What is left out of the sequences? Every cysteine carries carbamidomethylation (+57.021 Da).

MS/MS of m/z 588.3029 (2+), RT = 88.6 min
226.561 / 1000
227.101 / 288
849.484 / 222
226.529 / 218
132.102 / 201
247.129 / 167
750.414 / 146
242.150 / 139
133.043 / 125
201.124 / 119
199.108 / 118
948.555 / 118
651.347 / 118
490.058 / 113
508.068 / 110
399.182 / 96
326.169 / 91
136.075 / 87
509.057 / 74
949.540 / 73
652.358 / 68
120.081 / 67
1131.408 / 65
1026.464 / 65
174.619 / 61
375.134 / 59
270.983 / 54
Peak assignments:
132.102	y1
133.043	immonium C(cam)
242.150	b2
247.129	y2
652.358	b6-H2O
Candidate sequences:
1. QLILDSCVDL - 0.90
Modifications: only the fixed ones; Molecular formula: C50H86N12O18S; Mass error: +0.7 ppm; Explained intensity: 17%; Bonds covered: 3 of 9; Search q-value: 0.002; Protein: Cytochrome P450 (FOMPIDRAFT_48847, S8F4S6); Protein positions: 507-516

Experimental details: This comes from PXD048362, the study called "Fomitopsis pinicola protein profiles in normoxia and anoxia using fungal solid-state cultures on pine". The sample was sourced from Fomitopsis pinicola. The sample was digested using trypsin. What were the spectra measured on? Orbitrap Exploris 480.